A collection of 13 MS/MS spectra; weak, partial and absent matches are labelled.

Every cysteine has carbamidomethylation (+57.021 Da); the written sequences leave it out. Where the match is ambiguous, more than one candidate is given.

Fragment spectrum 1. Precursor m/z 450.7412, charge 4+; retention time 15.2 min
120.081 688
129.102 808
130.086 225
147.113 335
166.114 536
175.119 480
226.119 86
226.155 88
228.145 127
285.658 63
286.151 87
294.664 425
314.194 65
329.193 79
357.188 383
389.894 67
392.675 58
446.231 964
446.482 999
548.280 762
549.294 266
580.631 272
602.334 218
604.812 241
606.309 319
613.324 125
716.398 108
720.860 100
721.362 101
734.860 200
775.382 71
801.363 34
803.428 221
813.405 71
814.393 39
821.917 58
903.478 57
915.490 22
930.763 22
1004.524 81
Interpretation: none found

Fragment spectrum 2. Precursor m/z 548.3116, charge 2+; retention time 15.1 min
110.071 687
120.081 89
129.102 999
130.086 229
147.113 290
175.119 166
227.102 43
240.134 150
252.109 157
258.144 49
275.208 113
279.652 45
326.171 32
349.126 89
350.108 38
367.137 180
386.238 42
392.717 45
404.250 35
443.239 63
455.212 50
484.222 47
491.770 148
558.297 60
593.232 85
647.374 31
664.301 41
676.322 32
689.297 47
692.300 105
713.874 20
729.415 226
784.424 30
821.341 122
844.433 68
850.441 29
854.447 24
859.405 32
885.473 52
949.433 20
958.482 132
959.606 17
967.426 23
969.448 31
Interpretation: no peptide assigned

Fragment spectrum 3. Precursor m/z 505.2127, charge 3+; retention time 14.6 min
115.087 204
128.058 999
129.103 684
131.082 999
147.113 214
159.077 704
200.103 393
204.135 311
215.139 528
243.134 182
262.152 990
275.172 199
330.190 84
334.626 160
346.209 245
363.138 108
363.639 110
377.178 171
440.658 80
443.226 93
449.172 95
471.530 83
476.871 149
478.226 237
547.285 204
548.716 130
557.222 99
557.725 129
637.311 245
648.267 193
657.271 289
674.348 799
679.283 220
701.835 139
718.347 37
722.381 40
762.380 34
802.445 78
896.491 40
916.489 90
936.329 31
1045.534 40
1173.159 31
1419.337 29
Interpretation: no reliable match

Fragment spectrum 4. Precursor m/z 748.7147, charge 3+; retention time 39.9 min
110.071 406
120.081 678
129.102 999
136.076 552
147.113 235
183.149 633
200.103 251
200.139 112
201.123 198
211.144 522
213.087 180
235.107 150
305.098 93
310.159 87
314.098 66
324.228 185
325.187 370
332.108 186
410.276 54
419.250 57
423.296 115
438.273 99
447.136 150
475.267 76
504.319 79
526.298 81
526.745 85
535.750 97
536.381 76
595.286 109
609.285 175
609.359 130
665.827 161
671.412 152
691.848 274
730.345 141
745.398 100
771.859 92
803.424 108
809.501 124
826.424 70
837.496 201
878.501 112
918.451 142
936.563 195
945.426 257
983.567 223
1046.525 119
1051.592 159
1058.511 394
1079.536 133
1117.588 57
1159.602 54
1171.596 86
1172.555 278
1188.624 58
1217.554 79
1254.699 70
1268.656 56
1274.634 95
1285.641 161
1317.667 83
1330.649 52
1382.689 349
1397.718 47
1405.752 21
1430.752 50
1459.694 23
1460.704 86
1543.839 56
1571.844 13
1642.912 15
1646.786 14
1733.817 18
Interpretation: AQVVLSWWDIEMDPEGKIK
Conf.: probable, 90%
Annotation:
129.102 → y1-H2O
147.113 → y1
200.103 → b2
671.412 → y6
1046.525 → y9
1159.602 → y10
1274.634 → y11
1460.704 → y12
1646.786 → y13
1733.817 → y14

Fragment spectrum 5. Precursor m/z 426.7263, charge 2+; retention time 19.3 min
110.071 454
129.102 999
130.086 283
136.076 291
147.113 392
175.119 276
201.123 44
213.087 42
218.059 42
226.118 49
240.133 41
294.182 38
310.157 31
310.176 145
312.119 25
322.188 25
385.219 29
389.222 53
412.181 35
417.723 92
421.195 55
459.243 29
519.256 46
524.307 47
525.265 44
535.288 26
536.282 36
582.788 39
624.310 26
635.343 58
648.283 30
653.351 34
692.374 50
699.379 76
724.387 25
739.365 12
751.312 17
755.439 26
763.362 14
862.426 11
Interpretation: QAETLYK
Conf.: probable, 95%
Annotation:
129.102 → y1-H2O
130.086 → y1-NH3
136.076 → imm(Y)
147.113 → y1
310.176 → y2
312.119 → b3-NH3
412.181 → b4-H2O
417.723 → precursor-H2O++
524.307 → y4
525.265 → b5-H2O
635.343 → y5-H2O
653.351 → y5
724.387 → y6

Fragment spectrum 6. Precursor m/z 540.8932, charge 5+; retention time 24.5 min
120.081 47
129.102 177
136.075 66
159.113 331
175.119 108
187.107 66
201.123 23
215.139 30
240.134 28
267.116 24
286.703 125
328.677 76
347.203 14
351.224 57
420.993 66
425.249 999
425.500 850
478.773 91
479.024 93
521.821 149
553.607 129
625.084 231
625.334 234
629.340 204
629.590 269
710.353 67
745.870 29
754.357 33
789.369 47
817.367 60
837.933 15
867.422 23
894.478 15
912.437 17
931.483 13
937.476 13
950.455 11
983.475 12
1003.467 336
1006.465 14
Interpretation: unidentified

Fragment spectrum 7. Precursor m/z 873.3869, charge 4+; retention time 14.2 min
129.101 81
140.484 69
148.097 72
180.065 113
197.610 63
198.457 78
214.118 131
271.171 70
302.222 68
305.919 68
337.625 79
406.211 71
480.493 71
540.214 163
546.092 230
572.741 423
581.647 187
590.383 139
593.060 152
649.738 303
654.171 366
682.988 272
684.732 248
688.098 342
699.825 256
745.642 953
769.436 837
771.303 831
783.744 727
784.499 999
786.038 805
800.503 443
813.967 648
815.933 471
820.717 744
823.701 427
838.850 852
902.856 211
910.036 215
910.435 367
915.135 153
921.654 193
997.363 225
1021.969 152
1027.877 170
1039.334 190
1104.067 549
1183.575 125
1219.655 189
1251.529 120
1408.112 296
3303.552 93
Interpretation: no peptide assigned

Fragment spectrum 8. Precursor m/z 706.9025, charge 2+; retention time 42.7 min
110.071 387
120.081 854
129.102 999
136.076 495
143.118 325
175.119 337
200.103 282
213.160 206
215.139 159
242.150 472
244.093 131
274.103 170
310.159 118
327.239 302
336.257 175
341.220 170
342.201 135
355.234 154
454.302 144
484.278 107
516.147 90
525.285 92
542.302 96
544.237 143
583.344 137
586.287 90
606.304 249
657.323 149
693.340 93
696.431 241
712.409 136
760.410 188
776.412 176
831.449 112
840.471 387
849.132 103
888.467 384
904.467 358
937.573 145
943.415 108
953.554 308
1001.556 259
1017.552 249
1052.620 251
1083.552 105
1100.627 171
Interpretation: no peptide assigned

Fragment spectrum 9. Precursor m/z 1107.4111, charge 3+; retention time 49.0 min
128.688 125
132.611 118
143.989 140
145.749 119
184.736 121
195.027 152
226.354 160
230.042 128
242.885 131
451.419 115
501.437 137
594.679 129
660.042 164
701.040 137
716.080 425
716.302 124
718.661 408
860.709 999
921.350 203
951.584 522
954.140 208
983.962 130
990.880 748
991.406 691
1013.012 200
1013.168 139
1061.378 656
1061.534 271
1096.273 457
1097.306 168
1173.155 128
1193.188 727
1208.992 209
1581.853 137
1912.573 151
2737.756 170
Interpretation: no peptide assigned

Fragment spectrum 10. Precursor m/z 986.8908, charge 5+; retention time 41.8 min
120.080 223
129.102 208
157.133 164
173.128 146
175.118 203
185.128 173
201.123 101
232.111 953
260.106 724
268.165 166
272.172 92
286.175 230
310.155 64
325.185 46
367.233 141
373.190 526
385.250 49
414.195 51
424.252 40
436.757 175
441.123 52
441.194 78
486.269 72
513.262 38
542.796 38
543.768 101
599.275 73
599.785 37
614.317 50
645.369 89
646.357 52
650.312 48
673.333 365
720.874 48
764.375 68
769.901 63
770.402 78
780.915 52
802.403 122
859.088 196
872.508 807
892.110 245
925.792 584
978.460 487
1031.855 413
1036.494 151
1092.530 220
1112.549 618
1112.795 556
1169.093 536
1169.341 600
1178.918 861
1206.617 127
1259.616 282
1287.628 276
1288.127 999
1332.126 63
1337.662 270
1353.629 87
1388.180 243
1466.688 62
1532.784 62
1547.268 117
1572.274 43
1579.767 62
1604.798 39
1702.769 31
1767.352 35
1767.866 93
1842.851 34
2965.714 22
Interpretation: unidentified

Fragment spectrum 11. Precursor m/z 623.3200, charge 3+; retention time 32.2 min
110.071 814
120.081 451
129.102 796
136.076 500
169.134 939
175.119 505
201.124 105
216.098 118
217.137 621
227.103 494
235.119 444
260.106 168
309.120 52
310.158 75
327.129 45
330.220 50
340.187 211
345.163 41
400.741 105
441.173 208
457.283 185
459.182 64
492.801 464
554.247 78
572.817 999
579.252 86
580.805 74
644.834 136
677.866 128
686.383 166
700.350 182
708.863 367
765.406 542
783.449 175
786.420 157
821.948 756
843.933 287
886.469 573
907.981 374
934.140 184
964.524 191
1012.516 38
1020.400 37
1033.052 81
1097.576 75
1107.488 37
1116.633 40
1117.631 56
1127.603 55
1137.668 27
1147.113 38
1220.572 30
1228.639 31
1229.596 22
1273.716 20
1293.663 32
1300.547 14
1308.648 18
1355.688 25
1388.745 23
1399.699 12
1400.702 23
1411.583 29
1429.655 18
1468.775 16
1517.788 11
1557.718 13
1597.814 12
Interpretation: unknown

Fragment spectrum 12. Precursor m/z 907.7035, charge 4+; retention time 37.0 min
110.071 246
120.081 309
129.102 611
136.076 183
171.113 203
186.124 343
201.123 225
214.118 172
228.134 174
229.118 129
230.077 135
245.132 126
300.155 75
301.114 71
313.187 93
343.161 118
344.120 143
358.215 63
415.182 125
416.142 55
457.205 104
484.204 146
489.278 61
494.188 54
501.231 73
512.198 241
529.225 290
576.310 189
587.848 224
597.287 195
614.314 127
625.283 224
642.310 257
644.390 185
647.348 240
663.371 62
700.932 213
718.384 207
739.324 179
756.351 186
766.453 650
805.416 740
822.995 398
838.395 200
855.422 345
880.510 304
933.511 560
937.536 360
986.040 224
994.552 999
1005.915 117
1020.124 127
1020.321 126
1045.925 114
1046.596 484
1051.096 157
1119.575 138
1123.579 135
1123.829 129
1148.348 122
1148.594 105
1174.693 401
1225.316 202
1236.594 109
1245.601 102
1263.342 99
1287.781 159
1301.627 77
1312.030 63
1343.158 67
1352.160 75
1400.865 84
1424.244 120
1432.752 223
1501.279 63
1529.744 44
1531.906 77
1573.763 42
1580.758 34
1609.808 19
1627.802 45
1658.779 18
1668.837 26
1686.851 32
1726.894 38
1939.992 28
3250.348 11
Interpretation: unidentified

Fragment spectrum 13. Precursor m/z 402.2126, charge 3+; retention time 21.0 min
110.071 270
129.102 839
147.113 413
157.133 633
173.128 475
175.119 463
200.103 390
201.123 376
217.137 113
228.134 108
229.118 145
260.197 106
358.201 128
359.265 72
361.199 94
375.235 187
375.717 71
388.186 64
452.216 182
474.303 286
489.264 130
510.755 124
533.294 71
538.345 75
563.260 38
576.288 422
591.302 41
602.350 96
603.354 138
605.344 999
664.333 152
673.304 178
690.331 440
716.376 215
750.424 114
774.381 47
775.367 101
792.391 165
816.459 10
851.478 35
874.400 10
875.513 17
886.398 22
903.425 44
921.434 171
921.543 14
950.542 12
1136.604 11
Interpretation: ALVEQMEKEK
Conf.: confident, 98%
Annotation:
129.102 → y1-H2O
147.113 → y1
157.133 → a2
388.186 → y6-NH3++
452.216 → y7-H2O++
510.755 → y8++
533.294 → y4
664.333 → y5
774.381 → y6-H2O
775.367 → y6-NH3
792.391 → y6
903.425 → y7-H2O
921.434 → y7

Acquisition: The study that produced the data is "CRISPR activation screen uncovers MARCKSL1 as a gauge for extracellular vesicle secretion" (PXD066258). Organism of origin: Homo sapiens. TurboID streptavidin pull-down gel bands; reduction, alkylation, in-gel trypsin digestion. The digesting enzyme was trypsin. Fragmentation type: HCD.